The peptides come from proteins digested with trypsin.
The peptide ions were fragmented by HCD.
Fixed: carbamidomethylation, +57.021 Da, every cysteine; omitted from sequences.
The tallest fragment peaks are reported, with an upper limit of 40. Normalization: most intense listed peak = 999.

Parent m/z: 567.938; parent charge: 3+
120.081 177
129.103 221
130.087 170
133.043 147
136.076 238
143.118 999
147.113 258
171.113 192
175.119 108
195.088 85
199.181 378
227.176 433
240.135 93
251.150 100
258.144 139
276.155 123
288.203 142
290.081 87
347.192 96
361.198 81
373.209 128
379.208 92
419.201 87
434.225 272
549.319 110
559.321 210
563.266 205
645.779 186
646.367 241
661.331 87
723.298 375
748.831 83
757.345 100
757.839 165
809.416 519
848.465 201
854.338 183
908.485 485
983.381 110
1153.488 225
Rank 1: GIQLHGLEMCESAEK
Estimated probability: 99%
Mods: only the fixed ones | Chemical formula: C70H116N20O25S2 | Matched intensity: 58% | Cleavages seen: 11 of 14 | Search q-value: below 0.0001 | Precursor neutral mass: 1700.792 Da | Order not shown by the fragments: G1-I2, Q3-L4, G6-L7
Peak identities: [(129.10, "y_1-H2O"), (130.09, "y_1-NH3"), (133.04, "immonium C(cam)"), (143.12, "a_2"), (147.11, "y_1"), (171.11, "b_2"), (195.09, "int(HG)"), (251.15, "int(LH)"), (258.14, "y_2-H2O"), (276.16, "y_2"), (290.08, "int(CE)"), (347.19, "y_3"), (379.21, "int(QLH)"), (434.23, "y_4"), (549.32, "b_5"), (563.27, "y_5"), (645.78, "y_11^2"), (723.30, "y_6"), (757.35, "y_13-H2O^2"), (757.84, "y_13-NH3^2"), (848.47, "b_8"), (854.34, "y_7"), (983.38, "y_8"), (1153.49, "y_10")]